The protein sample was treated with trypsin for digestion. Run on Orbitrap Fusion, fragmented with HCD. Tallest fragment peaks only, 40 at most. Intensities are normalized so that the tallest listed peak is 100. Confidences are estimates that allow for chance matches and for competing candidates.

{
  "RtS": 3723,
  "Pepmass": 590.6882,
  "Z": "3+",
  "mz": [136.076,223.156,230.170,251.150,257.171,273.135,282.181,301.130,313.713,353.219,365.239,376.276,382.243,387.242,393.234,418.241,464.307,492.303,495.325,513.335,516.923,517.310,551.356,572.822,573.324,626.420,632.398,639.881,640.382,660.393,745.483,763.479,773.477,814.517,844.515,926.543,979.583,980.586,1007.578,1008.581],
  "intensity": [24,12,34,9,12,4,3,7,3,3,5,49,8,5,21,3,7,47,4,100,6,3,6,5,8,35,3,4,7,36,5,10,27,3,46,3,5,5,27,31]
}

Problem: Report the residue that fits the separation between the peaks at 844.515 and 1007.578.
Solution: The difference is 163.063, which corresponds to tyrosine (Y), residue mass 163.063.

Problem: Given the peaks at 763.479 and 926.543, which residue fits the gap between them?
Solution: The gap equals 163.064 and corresponds to tyrosine (Y), which has a residue mass of 163.063.

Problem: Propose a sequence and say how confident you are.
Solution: (tmt)-YVPALAYHIHK(tmt) (0.99)

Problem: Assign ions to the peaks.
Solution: immonium Y (136.076) | internal HI-CO (223.156) | tag ion (230.170) | internal HI (251.150) | y2++ (257.171) | internal YH-CO (273.135) | internal PAL (282.181) | internal YH (301.130) | y3++ (313.713) | internal PALA (353.219) | a1+ (365.239) | y1+ (376.276) | y4++ (382.243) | b1+ (393.234) | a2+ (464.307) | b2+ (492.303) | y2-H2O+ (495.325) | y2+ (513.335) | b8++ (572.822) | y3+ (626.420) | a4+ (632.398) | y9++ (639.881) | b4+ (660.393) | a5+ (745.483) | y4+ (763.479) | b5+ (773.477) | b6+ (844.515) | y5+ (926.543) | a7+ (979.583) | a7+ isotope (980.586) | b7+ (1007.578) | b7+ isotope (1008.581)